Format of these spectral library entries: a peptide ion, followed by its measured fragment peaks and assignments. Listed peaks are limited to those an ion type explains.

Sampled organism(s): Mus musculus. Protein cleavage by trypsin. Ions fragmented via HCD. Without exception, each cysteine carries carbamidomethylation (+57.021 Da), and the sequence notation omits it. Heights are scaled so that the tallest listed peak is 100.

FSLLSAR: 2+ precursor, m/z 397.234
120.081; 100 imm. F | 559.356; 41 y5 | 646.388; 40 y6 | 446.272; 36 y4 |
207.113; 30 a2 | 333.188; 20 y3 | 175.119; 17 y1 | 235.108; 9 b2 |
330.181; 6 b3-18 | 158.092; 6 y1-17 | 316.161; 5 y3-17 | 217.097; 5 b2-18 |
173.128; 4 internal-SL-28 | 246.156; 4 y2 | 628.374; 4 y6-18 | 201.124; 4 internal-SL |
229.129; 2 y2-17 | 429.244; 2 y4-17 | 428.261; 2 y4-18
Probability: 90%